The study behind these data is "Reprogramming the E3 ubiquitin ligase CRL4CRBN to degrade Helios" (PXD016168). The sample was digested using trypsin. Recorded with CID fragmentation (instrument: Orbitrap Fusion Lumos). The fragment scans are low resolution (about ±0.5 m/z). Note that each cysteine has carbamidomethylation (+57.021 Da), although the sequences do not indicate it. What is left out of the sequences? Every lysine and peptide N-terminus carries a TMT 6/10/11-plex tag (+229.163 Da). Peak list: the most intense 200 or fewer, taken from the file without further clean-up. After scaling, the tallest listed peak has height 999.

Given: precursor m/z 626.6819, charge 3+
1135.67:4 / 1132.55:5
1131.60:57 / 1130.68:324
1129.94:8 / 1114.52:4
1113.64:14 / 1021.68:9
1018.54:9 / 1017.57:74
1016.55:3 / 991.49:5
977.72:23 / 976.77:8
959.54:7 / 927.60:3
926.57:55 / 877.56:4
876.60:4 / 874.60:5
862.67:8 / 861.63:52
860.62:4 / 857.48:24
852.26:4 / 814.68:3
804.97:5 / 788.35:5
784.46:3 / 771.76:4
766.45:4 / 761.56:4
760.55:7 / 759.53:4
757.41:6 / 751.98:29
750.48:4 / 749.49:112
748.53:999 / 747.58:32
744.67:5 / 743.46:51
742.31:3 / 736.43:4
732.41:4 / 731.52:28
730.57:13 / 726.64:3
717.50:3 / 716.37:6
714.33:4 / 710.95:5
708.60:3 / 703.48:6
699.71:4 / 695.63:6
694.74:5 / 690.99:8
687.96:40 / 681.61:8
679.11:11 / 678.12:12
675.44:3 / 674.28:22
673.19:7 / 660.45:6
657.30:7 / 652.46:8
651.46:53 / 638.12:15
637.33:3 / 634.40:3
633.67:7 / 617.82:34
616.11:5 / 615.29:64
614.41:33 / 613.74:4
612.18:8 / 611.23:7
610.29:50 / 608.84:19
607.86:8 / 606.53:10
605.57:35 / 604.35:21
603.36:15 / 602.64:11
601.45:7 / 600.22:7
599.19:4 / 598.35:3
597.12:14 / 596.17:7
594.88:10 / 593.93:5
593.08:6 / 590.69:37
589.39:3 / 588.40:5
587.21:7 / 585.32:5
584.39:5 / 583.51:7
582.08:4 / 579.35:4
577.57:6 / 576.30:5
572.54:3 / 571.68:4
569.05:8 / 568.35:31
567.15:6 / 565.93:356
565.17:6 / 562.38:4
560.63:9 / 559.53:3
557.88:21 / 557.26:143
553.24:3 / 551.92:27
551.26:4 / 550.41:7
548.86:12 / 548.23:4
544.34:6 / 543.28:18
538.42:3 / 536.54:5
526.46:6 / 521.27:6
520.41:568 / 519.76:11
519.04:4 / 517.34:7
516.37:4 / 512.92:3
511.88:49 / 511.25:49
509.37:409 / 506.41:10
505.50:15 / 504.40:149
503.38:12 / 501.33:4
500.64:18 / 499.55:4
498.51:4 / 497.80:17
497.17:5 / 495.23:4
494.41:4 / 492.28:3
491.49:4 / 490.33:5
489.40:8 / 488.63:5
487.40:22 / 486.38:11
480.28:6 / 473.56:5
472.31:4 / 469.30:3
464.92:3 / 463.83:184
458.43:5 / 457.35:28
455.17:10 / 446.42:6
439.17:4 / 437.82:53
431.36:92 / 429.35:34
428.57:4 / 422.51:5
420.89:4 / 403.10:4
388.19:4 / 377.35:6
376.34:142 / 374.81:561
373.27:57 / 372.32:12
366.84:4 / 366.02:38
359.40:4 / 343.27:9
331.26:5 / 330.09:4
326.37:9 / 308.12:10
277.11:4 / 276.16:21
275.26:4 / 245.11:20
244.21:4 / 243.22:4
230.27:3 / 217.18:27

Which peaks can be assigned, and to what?
376.34 y1; 504.40 y2; 651.46 y3; 748.53 y4; 374.81 y4++; 861.63 y5; 431.36 y5++; 511.25 y6++; 568.35 y7++; 457.35 b2; 615.29 b4; 743.46 b5; 857.48 b6; 1017.57 b7; 509.37 b7++; 1130.68 b8; 565.93 b8++; 614.41 b9++; 687.96 b10++; 751.98 b11++; 487.40 y2-NH3; 731.52 y4-NH3; 557.26 b8-H2O++ or b8-NH3++; 377.35 y1 M+1; 458.43 b2 M+1; 505.50 y2 M+1; 616.11 b4 M+1; 652.46 y3 M+1; 732.41 y4-NH3 M+1; 749.49 y4 M+1; 862.67 y5 M+1; 1018.54 b7 M+1; 1131.60 b8 M+1

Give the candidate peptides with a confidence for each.
LNSAQNCLPFQK, probability 0.99

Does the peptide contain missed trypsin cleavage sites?
Missed cleavages: none.

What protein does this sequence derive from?
Phosphoinositide 3-kinase regulatory subunit 4 (PIK3R4, Q99570), residues 78 to 89.

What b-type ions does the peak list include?
b2, b4, b5, b6, b7, b8, b9, b10 and b11.